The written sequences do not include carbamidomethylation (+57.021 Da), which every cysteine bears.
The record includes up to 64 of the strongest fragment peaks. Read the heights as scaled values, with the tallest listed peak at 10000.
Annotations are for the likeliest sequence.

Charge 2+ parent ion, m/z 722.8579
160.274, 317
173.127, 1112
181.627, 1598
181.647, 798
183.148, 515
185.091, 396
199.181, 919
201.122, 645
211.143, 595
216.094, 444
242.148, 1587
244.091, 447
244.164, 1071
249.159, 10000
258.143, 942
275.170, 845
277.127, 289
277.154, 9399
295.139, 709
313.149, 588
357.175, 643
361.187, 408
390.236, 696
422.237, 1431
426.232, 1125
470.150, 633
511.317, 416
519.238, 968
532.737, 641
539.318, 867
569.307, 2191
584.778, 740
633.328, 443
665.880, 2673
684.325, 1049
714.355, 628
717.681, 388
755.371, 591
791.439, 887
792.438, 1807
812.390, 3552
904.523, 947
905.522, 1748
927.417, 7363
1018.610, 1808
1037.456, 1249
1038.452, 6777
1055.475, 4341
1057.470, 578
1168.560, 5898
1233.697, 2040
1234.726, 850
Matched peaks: 275.17 = y(2) +QK | 422.24 = y(3) +F | 569.31 = y(4) +F | 684.33 = y(5) +D | 755.37 = y(6) +A | 812.39 = y(7) +G | 927.42 = y(8) +D | 1055.48 = y(9) +Q | 1168.56 = y(10) +I | 584.78 = y(10)^2 | 277.15 = b(2) +YL | 390.24 = b(3) +I | 633.33 = b(5) +QD | 258.14 = y(2)-NH3 | 1037.46 = y(9)-H2O | 1038.45 = y(9)-NH3 | 519.24 = y(9)-H2O^2 | 249.16 = a(2) | 242.15 = internal IQ | 244.09 = internal QD | 357.18 = internal IQD
Peptide call: YLIQDGADFFQK
ID confidence: firm
Mods: none; Share of listed intensity explained: 68%; Protein's organism: Saccharomyces cerevisiae; Precursor neutral mass: 1443.701 Da
Probable second peptide in the scan: IPSQLIFNAQALK (2+, m/z 721.92): 211.14 = b(2) | 426.23 = b(4) | 539.32 = b(5) | 791.44 = y(7) | 904.52 = y(8)

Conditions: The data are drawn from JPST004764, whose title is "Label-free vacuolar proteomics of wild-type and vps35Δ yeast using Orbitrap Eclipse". In terms of species, the sample is from Saccharomyces cerevisiae. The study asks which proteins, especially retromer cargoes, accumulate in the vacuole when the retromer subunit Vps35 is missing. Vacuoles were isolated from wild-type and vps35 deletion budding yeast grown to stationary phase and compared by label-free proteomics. Vacuole isolation from stationary-phase cells; digestion with the Preomics iST kit; label-free DDA on an Orbitrap Eclipse with FAIMS (-45/-65 V); Proteome Discoverer search against UniProt yeast, 1% FDR. Experimental condition: strain: BY4741; material: isolated vacuoles; genotype: vps35 deletion; time: stationary phase. Peptides were generated by digestion with trypsin. Instrument used: Orbitrap Eclipse. Fragmentation used: HCD.